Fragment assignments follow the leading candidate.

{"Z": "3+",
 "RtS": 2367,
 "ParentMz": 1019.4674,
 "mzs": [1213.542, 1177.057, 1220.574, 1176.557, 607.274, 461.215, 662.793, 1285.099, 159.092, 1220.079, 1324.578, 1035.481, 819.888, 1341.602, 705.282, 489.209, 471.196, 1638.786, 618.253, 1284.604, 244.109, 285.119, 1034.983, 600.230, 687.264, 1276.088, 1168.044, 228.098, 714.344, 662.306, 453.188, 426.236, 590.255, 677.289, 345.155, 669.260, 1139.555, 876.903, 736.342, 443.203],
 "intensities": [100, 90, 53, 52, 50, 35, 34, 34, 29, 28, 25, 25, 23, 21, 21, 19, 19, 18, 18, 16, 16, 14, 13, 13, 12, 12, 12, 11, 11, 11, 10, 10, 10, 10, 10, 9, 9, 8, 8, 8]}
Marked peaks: W immonium (159.092), b3-H2O (228.098), internal GW (244.109), b4-H2O (285.119), internal TGW (345.155), internal PTVQ (426.236), a5 (461.215), b5-H2O (471.196), b5 (489.209), a6 (590.255), y11++ (607.274), b6 (618.253), y12-H2O++ (662.306), y12-NH3++ (662.793), a7 (677.289), b7-H2O (687.264), b7 (705.282), y6 (736.342), y15++ (819.888), y16++ (876.903), y19++ (1034.983), y19++ iso1 (1035.481), y22-NH3++ (1168.044), y22++ (1176.557), y22++ iso1 (1177.057), y11 (1213.542), y23++ (1220.079), y23++ iso1 (1220.574), y24-NH3++ (1276.088), y24++ (1284.604), y24++ iso1 (1285.099), y12-NH3 (1324.578), y12 (1341.602), y15 (1638.786)
Best hit: GSTGWESPSVTSQNPTVQPGGEHMNSWAK (probable)
Modified residues: none; Molecular formula: C130H194N38O46S; From protein: Trinucleotide repeat-containing gene 6C protein (TNRC6C, Q9HCJ0); Protein positions: 569-597; Species: Homo sapiens; Observed mass: 3055.380 Da; Residues whose order the peaks leave open: G1-W5, P8-V10, T11-Q13, P15-V17, P19-H23, M24-K29

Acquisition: The sample was taken from Homo sapiens. Recorded for this sample: strain: HEK293T; medium: DMEM with 10% fetal calf serum and 2 mM glutamine; method: Q Exactive, HCD, label-free. The protein sample was treated with trypsin for digestion. Dissociation method: HCD.